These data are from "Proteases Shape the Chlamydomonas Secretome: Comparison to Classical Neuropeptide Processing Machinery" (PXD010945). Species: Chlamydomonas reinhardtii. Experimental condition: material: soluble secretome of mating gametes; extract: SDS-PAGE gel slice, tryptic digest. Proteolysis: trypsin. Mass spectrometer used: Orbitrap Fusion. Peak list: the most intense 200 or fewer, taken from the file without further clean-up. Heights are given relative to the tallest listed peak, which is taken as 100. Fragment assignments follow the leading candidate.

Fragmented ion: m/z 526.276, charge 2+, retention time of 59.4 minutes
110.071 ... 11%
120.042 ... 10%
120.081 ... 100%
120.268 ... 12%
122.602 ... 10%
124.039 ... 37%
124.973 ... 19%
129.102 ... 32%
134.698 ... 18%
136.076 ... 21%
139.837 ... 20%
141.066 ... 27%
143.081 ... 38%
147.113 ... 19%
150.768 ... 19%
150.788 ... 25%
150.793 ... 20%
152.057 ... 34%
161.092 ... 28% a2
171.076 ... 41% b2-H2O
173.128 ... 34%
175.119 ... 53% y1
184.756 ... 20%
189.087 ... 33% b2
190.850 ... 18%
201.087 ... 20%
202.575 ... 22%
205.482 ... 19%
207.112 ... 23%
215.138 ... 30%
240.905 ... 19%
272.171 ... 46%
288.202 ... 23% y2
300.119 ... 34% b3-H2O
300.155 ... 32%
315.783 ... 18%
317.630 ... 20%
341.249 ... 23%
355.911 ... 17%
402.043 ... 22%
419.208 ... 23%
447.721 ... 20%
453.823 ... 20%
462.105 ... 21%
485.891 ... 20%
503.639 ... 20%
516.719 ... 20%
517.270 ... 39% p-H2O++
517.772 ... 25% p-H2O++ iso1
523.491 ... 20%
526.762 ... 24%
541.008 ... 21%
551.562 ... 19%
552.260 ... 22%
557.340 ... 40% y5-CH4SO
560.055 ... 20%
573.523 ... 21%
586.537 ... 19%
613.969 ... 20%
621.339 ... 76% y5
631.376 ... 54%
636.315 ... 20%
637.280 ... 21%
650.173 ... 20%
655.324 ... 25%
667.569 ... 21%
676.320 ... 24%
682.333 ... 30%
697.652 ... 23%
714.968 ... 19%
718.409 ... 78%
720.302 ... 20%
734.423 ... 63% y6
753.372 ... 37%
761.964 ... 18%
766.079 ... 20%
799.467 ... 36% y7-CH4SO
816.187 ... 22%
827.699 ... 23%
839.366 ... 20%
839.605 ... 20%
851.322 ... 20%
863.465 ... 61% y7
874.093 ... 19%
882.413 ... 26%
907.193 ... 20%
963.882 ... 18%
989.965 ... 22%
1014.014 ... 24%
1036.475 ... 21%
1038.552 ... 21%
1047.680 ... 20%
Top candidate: STELSM(+15.99)VIR
Confidence in the match: 99%
Modified residues: oxidation on M6
Molecular formula: C43H78N12O16S
Calculated mass: 1050.5379 Da
Backbone bonds with an ion: 5 of 8
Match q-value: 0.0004
Protein match: Uncharacterized protein (CHLRE_06g284500v5, A8J275)
Protein's organism: Chlamydomonas reinhardtii